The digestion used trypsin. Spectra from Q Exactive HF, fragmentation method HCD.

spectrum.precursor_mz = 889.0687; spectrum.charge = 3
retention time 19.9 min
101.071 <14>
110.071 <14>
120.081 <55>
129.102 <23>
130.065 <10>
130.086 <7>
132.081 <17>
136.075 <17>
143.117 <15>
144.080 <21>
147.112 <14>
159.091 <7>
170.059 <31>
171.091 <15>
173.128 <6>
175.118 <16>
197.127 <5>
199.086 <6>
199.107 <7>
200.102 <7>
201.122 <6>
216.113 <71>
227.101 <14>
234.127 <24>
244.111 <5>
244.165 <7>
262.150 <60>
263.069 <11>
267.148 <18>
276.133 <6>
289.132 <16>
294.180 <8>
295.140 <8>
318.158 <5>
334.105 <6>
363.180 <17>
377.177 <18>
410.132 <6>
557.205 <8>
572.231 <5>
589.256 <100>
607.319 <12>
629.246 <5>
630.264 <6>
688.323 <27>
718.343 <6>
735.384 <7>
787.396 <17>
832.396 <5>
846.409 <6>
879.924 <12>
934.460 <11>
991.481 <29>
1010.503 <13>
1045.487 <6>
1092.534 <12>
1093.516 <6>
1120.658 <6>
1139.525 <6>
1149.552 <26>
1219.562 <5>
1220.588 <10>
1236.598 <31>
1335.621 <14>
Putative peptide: [Carbamidomethyl]-WFNTNYHYM[Oxidation]VPEFQQGQQFK
P(correct): 25%
Alternatives: WFNTNYH[Carbamidomethyl]YM[Oxidation]VPEFQQGQQFK, probability 10%
Precursor neutral mass: 2664.184 Da
Interpreted peaks (top candidate): 101.07 imm(Q); 110.07 imm(H); 120.08 imm(F); 129.10 y1-H2O; 130.09 y1-NH3; 136.08 imm(Y); 147.11 y1; 159.09 imm(W); 216.11 a1; 244.11 b1; 294.18 y2; 363.18 a2; 607.32 y5; 718.34 y6-NH3; 735.38 y6; 846.41 y7-NH3; 1010.50 y8; 1219.56 y10-NH3; 1236.60 y10